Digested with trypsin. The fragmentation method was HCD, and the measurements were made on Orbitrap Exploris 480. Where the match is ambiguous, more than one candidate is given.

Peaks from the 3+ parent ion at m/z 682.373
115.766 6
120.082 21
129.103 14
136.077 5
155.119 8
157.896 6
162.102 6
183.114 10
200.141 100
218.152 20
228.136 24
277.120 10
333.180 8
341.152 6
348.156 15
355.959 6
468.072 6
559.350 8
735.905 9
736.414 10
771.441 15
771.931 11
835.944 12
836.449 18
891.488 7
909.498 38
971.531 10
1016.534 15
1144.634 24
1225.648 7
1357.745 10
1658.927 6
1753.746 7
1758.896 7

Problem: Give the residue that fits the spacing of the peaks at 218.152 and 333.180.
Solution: Taking the difference yields 115.028, in agreement with aspartate (D), residue mass 115.027.

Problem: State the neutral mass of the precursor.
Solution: 2044.097 Da; that is (m/z − 1.00728) times 3.

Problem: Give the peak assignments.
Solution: 218.152 y2, 333.180 y3, 559.350 y5, 1016.534 y9, 1144.634 y10, 1357.745 y12, 771.441 y14 2+, 909.498 y16 2+, 228.136 b2, 129.103 y1-H2O, 200.141 a2, 277.120 int FE, 348.156 int FEA, 120.082 imm. F

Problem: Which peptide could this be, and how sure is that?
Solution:
1. NIFEAINVKEVNDLLDAK: very strong

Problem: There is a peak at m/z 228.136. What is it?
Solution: m/z 228.136, ion b2, the first 2 residues (NI), charge 1+.

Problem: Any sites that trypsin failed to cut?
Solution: 1 missed: after K9.

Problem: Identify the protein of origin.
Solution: Thiosulfate reductase (C3Y92_16355, A0A4P6HN92, Solidesulfovibrio carbinolicus), residues 171 to 188.